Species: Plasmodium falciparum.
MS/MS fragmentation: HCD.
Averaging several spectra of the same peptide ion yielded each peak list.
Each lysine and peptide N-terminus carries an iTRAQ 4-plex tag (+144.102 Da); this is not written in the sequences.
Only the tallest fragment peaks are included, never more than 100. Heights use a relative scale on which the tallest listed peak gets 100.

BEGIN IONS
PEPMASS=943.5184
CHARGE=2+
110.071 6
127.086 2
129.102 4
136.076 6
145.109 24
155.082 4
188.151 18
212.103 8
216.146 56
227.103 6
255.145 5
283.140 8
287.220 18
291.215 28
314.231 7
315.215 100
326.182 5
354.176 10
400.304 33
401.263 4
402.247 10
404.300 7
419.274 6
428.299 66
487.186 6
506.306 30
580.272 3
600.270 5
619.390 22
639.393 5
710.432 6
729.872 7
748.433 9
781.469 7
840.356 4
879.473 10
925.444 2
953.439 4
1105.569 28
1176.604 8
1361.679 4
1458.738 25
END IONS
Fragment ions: 291.22 = y1 +K, 419.27 = y2 +Q, 506.31 = y3 +S, 619.39 = y4 +L, 748.43 = y5 +E, 879.47 = y6 +M, 1105.57 = y8 +PE, 1176.60 = y9 +A, 1361.68 = y12 +GGA, 1458.74 = y13 +P, 729.87 = y13²⁺, 216.15 = b1 +A, 315.22 = b2 +V, 428.30 = b3 +L, 639.39 = b6 +PGG, 710.43 = b7 +A, 781.47 = b8 +A, 401.26 = y2-H2O, 402.25 = y2-NH3, 188.15 = a1, 287.22 = a2, 400.30 = a3, 127.09 = internal-PG-CO, 155.08 = internal-PG, 212.10 = internal-PGG, 227.10 = internal-PE, 283.14 = internal-PGGA, 354.18 = internal-PGGAA, 487.19 = internal-PEME, 600.27 = internal-PEMEL, 145.11 = tag ion
Peptide call: AVLPGGAAPEMELSQK - very strong, 99%
PTMs: only the fixed ones; Elemental formula: C77[13C]6H140N20[15N]2O25S; Calculated monoisotopic mass: 1885.0223 Da; Share of listed intensity explained: 92%; Bond coverage: 13 of 15